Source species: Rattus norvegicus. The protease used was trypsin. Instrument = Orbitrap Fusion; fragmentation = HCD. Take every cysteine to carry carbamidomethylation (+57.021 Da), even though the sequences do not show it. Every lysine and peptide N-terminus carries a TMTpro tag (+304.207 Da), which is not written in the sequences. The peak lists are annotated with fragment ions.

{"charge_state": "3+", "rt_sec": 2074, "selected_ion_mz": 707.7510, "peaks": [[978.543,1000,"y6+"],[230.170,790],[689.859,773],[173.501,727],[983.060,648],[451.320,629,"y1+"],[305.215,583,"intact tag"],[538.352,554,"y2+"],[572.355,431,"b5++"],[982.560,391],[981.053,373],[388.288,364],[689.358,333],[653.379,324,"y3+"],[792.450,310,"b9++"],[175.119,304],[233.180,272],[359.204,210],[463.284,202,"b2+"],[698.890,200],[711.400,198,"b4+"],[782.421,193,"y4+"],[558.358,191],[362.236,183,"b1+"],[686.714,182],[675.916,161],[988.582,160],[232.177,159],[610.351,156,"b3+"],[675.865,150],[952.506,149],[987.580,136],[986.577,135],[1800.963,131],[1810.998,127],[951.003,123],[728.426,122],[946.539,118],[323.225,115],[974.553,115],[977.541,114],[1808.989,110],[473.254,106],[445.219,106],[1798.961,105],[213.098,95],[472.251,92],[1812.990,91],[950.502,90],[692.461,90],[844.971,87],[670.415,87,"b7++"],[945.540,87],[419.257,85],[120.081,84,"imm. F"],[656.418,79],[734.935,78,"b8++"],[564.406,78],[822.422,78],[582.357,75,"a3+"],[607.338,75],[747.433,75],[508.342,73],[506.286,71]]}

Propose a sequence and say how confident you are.
1. GTFTKPVEDSK (near certain)

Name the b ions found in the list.
b1, b2, b3, b4, b5, b7, b8 and b9.

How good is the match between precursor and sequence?
Theoretical m/z 707.7506; mass error +0.6 ppm.

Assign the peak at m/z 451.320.
Assignment for m/z 451.320: y1+, i.e. the last residue (K), charge 1+.